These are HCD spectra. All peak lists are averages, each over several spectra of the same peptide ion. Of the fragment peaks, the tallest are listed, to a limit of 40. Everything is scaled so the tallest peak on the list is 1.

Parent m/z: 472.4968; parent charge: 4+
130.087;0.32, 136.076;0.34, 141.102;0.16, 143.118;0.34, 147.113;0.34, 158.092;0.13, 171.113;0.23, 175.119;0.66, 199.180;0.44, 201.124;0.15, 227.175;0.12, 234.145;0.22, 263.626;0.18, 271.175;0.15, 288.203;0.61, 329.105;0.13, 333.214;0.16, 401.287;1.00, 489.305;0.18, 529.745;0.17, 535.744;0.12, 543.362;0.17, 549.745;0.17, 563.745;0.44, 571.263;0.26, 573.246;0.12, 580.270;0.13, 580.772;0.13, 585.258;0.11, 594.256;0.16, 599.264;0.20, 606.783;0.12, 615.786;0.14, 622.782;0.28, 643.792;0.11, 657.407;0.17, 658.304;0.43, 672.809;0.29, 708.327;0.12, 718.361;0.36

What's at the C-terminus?
Arginine, i.e. R.

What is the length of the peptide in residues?
A total of 17 residues.

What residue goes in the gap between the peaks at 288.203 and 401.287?
The distance between the peaks is 113.084, which fits the residue mass of leucine or isoleucine (L/I), 113.084.

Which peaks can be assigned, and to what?
401.287 = y3 | 175.119 = y1 | 288.203 = y2 | 199.180 = internal II-CO | 672.809 = b12^2 | 571.263 = b10-H2O^2 | 543.362 = y5 | 529.745 = b9^2 | 657.407 = y6 | 141.102 = a2 | 271.175 = y2-NH3 | 615.786 = b11^2 | 580.772 = b10^2 isotope | 580.270 = b10^2 | 158.092 = y1-NH3 | 708.327 = b13^2 | 606.783 = b11-H2O^2 | 227.175 = internal II

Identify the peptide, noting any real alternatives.
APLNHMHEQTANAAIIR
Reliability: firm
Other contenders: -

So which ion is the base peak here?
The ion y3 accounts for m/z 401.287: the last 3 residues (IIR), charge 1+.

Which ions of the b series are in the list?
b9, b10, b11, b12 and b13.

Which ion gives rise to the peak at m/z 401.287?
Peak at m/z 401.287, assigned y3: the last 3 residues (IIR), charge 1+.

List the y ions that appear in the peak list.
y1, y2, y3, y5 and y6.